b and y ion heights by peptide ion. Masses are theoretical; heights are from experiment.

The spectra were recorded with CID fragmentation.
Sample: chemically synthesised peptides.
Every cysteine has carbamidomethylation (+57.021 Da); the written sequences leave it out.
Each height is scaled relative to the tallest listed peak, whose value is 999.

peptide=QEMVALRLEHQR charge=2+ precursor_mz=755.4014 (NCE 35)
    258.1085  14 = b2
    303.1775  34 = y2
    389.1489  75 = b3
    419.7357  6 = y6²⁺
    440.2365  437 = y3
    471.2655  62 = b8²⁺
    476.2778  19 = y7²⁺
    488.2173  16 = b4
    511.7963  19 = y8²⁺
    559.2545  17 = b5
    561.3306  52 = y9²⁺
    569.2791  71 = y4
    604.3162  70 = b10²⁺
    626.8508  999 = y10²⁺
    668.3455  80 = b11²⁺
    672.3385  26 = b6
    682.3631  258 = y5
    691.3721  123 = y11²⁺
    828.4396  72 = b7
    838.4642  21 = y6
    941.5237  58 = b8
    951.5483  12 = y7
    1022.5854  22 = y8
    1070.5663  487 = b9
    1121.6538  12 = y9
    1207.6252  82 = b10
    1252.6943  7 = y10
    1335.6838  193 = b11
    1381.7369  15 = y11

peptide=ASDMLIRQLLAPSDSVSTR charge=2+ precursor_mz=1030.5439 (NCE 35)
    363.1987  8 = y3
    405.1439  3 = b4
    460.2276  3 = y9²⁺
    462.2671  9 = y4
    518.2279  19 = b5
    549.2991  556 = y5
    571.3235  6 = b10²⁺
    573.3117  10 = y11²⁺
    606.8421  5 = b11²⁺
    631.3120  9 = b6
    637.3409  5 = y12²⁺
    655.3685  9 = b12²⁺
    664.3260  18 = y6
    715.3915  17 = y13²⁺
    751.3581  14 = y7
    756.3979  3 = b14²⁺
    787.4131  53 = b7
    799.9140  6 = b15²⁺
    828.4756  22 = y15²⁺
    848.4108  215 = y8
    849.4482  57 = b16²⁺
    893.9958  999 = y16²⁺
    915.4717  35 = b8
    919.4479  148 = y9
    943.4880  13 = b18²⁺
    951.5093  61 = y17²⁺
    995.0253  20 = y18²⁺
    1032.5320  3 = y10
    1141.6398  107 = b10
    1145.6161  63 = y11
    1212.6769  204 = b11
    1273.6747  85 = y12
    1309.7296  8 = b12
    1396.7617  13 = b13
    1429.7758  2 = y13
    1511.7887  570 = b14
    1542.8599  2 = y14
    1598.8207  12 = b15
    1655.9438  2 = y15
    1697.8890  15 = b16
    1784.9211  7 = b17
    1786.9844  1 = y16
    1885.9688  22 = b18

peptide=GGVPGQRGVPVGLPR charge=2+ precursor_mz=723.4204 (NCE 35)
    214.1186  7 = b3
    272.1717  142 = y2
    311.1714  46 = b4
    355.1906  59 = b8²⁺
    368.1928  123 = b5
    369.2371  70 = y7²⁺
    385.2558  39 = y3
    404.7249  48 = b9²⁺
    442.2773  157 = y4
    453.2512  55 = b10²⁺
    496.2514  82 = b6
    531.2961  172 = b12²⁺
    539.8276  80 = y10²⁺
    541.3456  87 = y5
    568.3384  85 = y11²⁺
    616.8647  717 = y12²⁺
    636.3646  202 = b14²⁺
    638.3984  999 = y6
    652.3525  319 = b7
    666.3989  409 = y13²⁺
    694.9097  673 = y14²⁺
    709.3740  562 = b8
    737.4669  192 = y7
    794.4883  775 = y8
    808.4424  474 = b9
    905.4952  33 = b10
    950.5894  22 = y9
    1004.5636  219 = b11
    1061.5851  236 = b12
    1078.6479  64 = y10
    1135.6694  37 = y11
    1174.6691  659 = b13
    1232.7222  62 = y12
    1271.7219  215 = b14